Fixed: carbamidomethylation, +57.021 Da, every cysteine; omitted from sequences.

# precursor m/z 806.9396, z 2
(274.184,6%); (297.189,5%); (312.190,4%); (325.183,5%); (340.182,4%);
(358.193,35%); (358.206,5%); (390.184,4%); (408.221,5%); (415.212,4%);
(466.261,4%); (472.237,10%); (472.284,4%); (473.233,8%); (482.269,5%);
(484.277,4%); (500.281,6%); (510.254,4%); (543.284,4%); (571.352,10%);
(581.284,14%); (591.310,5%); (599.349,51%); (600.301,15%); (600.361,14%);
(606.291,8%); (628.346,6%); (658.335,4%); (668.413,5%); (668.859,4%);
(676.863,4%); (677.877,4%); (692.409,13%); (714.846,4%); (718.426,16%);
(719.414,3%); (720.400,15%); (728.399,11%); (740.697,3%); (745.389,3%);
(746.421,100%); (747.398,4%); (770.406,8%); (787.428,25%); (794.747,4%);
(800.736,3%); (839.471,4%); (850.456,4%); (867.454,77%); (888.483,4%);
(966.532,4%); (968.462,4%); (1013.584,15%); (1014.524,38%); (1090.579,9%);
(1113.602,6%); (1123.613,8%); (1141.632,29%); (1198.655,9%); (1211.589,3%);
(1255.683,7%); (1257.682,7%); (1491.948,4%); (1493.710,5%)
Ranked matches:
#1 KVNSAVFPGLQGGPLE: confident, 99%
Modified residues: none; Monoisotopic mass: 1611.8621 Da; Matched intensity: 68%; Protein's organism: Caulobacter vibrioides; Stretches of unproven order: K1-A5, G9-L10, L15-E16
Peaks accounted for:
325.183 → b3-NH3
340.182 → y3-H2O
358.193 → y3
415.212 → y4
472.237 → y5
472.284 → a5
482.269 → b5-H2O
500.281 → b5
571.352 → a6
591.310 → b12-NH3^2
599.349 → b6
600.301 → y6
628.346 → b13^2
676.863 → b14^2
718.426 → a7
728.399 → b7-H2O
746.421 → b7
770.406 → y8
867.454 → y9
1013.584 → b10
1014.524 → y10
1113.602 → y11
1123.613 → b11-H2O
1141.632 → b11
1198.655 → b12
1255.683 → b13

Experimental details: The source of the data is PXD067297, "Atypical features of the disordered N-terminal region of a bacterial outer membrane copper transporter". Sample organism: Caulobacter vibrioides NA1000. Digestion enzyme: trypsin. The mass spectrometer used for acquisition was timsTOF Pro.